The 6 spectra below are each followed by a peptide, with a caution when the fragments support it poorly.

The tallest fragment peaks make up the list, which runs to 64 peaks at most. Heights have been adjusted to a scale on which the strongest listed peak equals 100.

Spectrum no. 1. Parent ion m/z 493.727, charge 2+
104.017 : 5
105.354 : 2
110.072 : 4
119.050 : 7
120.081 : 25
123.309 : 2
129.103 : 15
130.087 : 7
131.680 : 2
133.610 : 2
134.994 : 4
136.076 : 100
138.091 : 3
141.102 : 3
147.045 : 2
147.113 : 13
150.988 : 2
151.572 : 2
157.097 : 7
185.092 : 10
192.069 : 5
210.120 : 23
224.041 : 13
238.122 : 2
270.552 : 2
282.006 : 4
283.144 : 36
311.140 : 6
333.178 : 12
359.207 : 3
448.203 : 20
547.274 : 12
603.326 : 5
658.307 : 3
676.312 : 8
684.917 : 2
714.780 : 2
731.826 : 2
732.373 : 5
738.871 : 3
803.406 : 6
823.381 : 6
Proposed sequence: YFEVN(deam)GEK, probability 99%
Calculated monoisotopic mass: 985.4393 Da; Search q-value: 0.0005; Protein: Uncharacterized protein YkuJ (ykuJ, O34588); Species: Bacillus subtilis; Precursor neutral mass: 985.439 Da
Marked peaks:
104.017 : 5 [n/a]
105.354 : 2 [n/a]
110.072 : 4 [n/a]
119.050 : 7 [n/a]
120.081 : 25 [imm(F)]
123.309 : 2 [n/a]
129.103 : 15 [y1-H2O]
130.087 : 7 [y1-NH3]
131.680 : 2 [n/a]
133.610 : 2 [n/a]
134.994 : 4 [n/a]
136.076 : 100 [imm(Y)]
138.091 : 3 [n/a]
141.102 : 3 [n/a]
147.045 : 2 [n/a]
147.113 : 13 [y1]
150.988 : 2 [n/a]
151.572 : 2 [n/a]
157.097 : 7 [n/a]
185.092 : 10 [n/a]
192.069 : 5 [n/a]
210.120 : 23 [n/a]
224.041 : 13 [n/a]
238.122 : 2 [n/a]
270.552 : 2 [n/a]
282.006 : 4 [n/a]
283.144 : 36 [a2]
311.140 : 6 [b2]
333.178 : 12 [y3]
359.207 : 3 [n/a]
448.203 : 20 [y4]
547.274 : 12 [y5]
603.326 : 5 [n/a]
658.307 : 3 [y6-H2O]
676.312 : 8 [y6]
684.917 : 2 [n/a]
714.780 : 2 [n/a]
731.826 : 2 [n/a]
732.373 : 5 [n/a]
738.871 : 3 [n/a]
803.406 : 6 [n/a]
823.381 : 6 [y7]

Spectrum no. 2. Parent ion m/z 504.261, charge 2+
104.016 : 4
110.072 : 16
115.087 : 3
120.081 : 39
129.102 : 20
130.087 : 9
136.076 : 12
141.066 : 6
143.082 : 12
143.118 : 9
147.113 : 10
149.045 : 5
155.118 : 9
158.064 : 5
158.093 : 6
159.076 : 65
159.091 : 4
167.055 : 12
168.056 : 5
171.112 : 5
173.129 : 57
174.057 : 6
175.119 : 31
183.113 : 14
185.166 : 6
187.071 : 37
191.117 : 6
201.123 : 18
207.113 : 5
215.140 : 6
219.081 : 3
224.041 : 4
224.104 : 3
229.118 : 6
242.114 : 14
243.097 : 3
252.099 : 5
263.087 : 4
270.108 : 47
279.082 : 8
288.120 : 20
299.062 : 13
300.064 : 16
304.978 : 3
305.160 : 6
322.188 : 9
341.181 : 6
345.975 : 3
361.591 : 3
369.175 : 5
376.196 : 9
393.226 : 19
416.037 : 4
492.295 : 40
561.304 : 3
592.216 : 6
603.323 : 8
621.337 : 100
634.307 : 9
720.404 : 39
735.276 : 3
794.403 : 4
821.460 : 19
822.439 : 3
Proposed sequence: DATVEVAFR, probability 99%
Calculated monoisotopic mass: 1006.5084 Da; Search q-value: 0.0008; Protein: Large ribosomal subunit protein uL1 (rplA, Q06797); Species: Bacillus subtilis; Precursor neutral mass: 1006.507 Da
Marked peaks:
104.016 : 4 [n/a]
110.072 : 16 [n/a]
115.087 : 3 [n/a]
120.081 : 39 [imm(F)]
129.102 : 20 [n/a]
130.087 : 9 [n/a]
136.076 : 12 [n/a]
141.066 : 6 [n/a]
143.082 : 12 [n/a]
143.118 : 9 [internal VA-CO]
147.113 : 10 [n/a]
149.045 : 5 [n/a]
155.118 : 9 [n/a]
158.064 : 5 [n/a]
158.093 : 6 [y1-NH3]
159.076 : 65 [a2]
159.091 : 4 [n/a]
167.055 : 12 [n/a]
168.056 : 5 [n/a]
171.112 : 5 [internal VA]
173.129 : 57 [internal TV-CO]
174.057 : 6 [n/a]
175.119 : 31 [y1]
183.113 : 14 [internal TV-H2O]
185.166 : 6 [n/a]
187.071 : 37 [b2]
191.117 : 6 [n/a]
201.123 : 18 [internal TV]
207.113 : 5 [n/a]
215.140 : 6 [n/a]
219.081 : 3 [n/a]
224.041 : 4 [n/a]
224.104 : 3 [n/a]
229.118 : 6 [internal VE]
242.114 : 14 [n/a]
243.097 : 3 [n/a]
252.099 : 5 [n/a]
263.087 : 4 [n/a]
270.108 : 47 [b3-H2O]
279.082 : 8 [n/a]
288.120 : 20 [b3]
299.062 : 13 [n/a]
300.064 : 16 [n/a]
304.978 : 3 [n/a]
305.160 : 6 [y2-NH3]
322.188 : 9 [y2]
341.181 : 6 [n/a]
345.975 : 3 [n/a]
361.591 : 3 [n/a]
369.175 : 5 [b4-H2O]
376.196 : 9 [y3-NH3]
393.226 : 19 [y3]
416.037 : 4 [n/a]
492.295 : 40 [y4]
561.304 : 3 [n/a]
592.216 : 6 [n/a]
603.323 : 8 [y5-H2O]
621.337 : 100 [y5]
634.307 : 9 [n/a]
720.404 : 39 [y6]
735.276 : 3 [n/a]
794.403 : 4 [n/a]
821.460 : 19 [y7]
822.439 : 3 [n/a]

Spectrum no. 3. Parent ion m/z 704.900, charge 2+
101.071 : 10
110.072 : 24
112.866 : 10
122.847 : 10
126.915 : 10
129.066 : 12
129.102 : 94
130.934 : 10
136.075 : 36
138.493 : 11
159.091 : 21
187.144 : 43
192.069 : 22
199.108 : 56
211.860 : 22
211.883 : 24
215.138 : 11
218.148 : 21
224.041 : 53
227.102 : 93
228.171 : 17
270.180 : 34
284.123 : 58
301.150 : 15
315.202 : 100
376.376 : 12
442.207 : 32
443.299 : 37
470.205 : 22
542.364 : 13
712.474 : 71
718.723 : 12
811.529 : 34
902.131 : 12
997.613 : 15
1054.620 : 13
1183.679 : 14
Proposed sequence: none found
Precursor neutral mass: 1407.785 Da

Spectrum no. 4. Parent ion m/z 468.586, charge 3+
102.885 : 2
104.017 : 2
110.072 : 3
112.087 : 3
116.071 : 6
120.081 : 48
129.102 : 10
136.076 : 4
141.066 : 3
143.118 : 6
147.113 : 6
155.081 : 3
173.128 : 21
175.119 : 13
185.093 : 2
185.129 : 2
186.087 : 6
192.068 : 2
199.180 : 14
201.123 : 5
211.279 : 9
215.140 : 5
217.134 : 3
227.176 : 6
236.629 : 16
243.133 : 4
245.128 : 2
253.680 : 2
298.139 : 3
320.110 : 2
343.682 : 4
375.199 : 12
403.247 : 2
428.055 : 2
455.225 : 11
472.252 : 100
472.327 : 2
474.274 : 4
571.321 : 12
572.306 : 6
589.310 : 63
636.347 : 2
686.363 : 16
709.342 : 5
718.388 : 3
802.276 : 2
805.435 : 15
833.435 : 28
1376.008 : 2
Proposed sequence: RFVADPFVPGE(me)R, probability 90%
Calculated monoisotopic mass: 1402.7357 Da; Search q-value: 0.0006; Precursor neutral mass: 1402.736 Da
Marked peaks:
102.885 : 2 [n/a]
104.017 : 2 [n/a]
110.072 : 3 [n/a]
112.087 : 3 [imm(R-NH3)]
116.071 : 6 [n/a]
120.081 : 48 [imm(F)]
129.102 : 10 [n/a]
136.076 : 4 [n/a]
141.066 : 3 [n/a]
143.118 : 6 [n/a]
147.113 : 6 [n/a]
155.081 : 3 [internal PG]
173.128 : 21 [n/a]
175.119 : 13 [y1]
185.093 : 2 [n/a]
185.129 : 2 [n/a]
186.087 : 6 [n/a]
192.068 : 2 [n/a]
199.180 : 14 [n/a]
201.123 : 5 [n/a]
211.279 : 9 [n/a]
215.140 : 5 [n/a]
217.134 : 3 [internal PF-CO]
227.176 : 6 [n/a]
236.629 : 16 [y4(2+)]
243.133 : 4 [n/a]
245.128 : 2 [internal PF]
253.680 : 2 [n/a]
298.139 : 3 [internal PGE(me)]
320.110 : 2 [n/a]
343.682 : 4 [b6(2+)]
375.199 : 12 [y3]
403.247 : 2 [b3]
428.055 : 2 [n/a]
455.225 : 11 [y4-NH3]
472.252 : 100 [y4]
472.327 : 2 [n/a]
474.274 : 4 [n/a]
571.321 : 12 [y5]
572.306 : 6 [n/a]
589.310 : 63 [b5]
636.347 : 2 [n/a]
686.363 : 16 [b6]
709.342 : 5 [n/a]
718.388 : 3 [y6]
802.276 : 2 [n/a]
805.435 : 15 [a7]
833.435 : 28 [b7]
1376.008 : 2 [n/a]

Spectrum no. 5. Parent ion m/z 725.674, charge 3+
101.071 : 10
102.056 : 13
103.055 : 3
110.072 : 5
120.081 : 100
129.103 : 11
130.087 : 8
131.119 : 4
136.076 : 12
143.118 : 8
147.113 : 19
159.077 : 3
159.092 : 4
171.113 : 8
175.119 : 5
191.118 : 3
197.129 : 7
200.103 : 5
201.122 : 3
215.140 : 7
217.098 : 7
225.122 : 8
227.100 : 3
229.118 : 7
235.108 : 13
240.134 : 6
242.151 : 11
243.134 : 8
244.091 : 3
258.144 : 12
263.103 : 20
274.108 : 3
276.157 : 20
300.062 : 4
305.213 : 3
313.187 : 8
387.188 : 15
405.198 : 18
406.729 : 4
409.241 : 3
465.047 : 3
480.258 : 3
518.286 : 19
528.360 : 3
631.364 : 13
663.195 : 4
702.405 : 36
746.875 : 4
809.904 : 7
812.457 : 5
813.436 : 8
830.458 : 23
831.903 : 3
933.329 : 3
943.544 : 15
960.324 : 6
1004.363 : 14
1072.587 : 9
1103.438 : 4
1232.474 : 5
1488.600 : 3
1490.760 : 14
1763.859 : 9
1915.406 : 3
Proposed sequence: FDFTGDPEAVELQALIEEK and an aluminium ion in place of three protons (+23.958 Da), position not fixed by the fragments, probability 90%
Protein: Mannitol-1-phosphate 5-dehydrogenase (mtlD, P42957); Species: Bacillus subtilis; Precursor neutral mass: 2174.000 Da
Marked peaks:
101.071 : 10 [imm(Q)]
102.056 : 13 [imm(E)]
103.055 : 3 [n/a]
110.072 : 5 [n/a]
120.081 : 100 [imm(F)]
129.103 : 11 [y1-H2O]
130.087 : 8 [y1-NH3]
131.119 : 4 [n/a]
136.076 : 12 [n/a]
143.118 : 8 [internal AV-CO]
147.113 : 19 [y1]
159.077 : 3 [internal TG]
159.092 : 4 [n/a]
171.113 : 8 [internal AV]
175.119 : 5 [n/a]
191.118 : 3 [n/a]
197.129 : 7 [n/a]
200.103 : 5 [internal QA]
201.122 : 3 [internal VE-CO]
215.140 : 7 [internal EL-CO]
217.098 : 7 [n/a]
225.122 : 8 [internal EL-H2O]
227.100 : 3 [n/a]
229.118 : 7 [internal VE]
235.108 : 13 [a2]
240.134 : 6 [n/a]
242.151 : 11 [internal LQ]
243.134 : 8 [internal EL]
244.091 : 3 [n/a]
258.144 : 12 [y2-H2O]
263.103 : 20 [b2]
274.108 : 3 [n/a]
276.157 : 20 [y2]
300.062 : 4 [n/a]
305.213 : 3 [n/a]
313.187 : 8 [internal LQA]
387.188 : 15 [y3-H2O]
405.198 : 18 [y3]
406.729 : 4 [y7-H2O(2+)]
409.241 : 3 [n/a]
465.047 : 3 [n/a]
480.258 : 3 [n/a]
518.286 : 19 [y4]
528.360 : 3 [n/a]
631.364 : 13 [y5]
663.195 : 4 [n/a]
702.405 : 36 [y6]
746.875 : 4 [y13(2+)]
809.904 : 7 [n/a]
812.457 : 5 [y7-H2O]
813.436 : 8 [y7-NH3]
830.458 : 23 [y7]
831.903 : 3 [n/a]
933.329 : 3 [b8]
943.544 : 15 [y8]
960.324 : 6 [n/a]
1004.363 : 14 [b9]
1072.587 : 9 [y9]
1103.438 : 4 [b10]
1232.474 : 5 [b11]
1488.600 : 3 [n/a]
1490.760 : 14 [n/a]
1763.859 : 9 [n/a]
1915.406 : 3 [n/a]

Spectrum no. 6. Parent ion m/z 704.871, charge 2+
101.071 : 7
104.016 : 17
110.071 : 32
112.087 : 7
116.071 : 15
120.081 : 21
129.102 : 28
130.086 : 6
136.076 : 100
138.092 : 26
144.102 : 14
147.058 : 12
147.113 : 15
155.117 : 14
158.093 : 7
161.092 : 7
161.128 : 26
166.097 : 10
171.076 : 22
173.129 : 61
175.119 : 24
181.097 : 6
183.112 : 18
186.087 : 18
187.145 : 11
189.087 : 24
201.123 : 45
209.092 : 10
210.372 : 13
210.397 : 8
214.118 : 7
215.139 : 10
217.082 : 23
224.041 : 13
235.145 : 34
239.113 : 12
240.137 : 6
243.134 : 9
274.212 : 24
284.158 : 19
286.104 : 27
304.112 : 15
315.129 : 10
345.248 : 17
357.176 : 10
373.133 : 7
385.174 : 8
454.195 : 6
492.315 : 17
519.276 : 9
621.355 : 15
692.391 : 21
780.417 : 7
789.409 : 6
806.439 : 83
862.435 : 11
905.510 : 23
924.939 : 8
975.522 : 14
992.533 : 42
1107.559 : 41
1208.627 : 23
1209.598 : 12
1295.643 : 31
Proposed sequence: unknown
Precursor neutral mass: 1407.727 Da

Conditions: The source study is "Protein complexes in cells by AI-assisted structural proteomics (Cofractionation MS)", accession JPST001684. The biological material was derived from Bacillus subtilis subsp. subtilis str. 168. Peptides were produced with trypsin as the protease. MS/MS acquired on Q Exactive.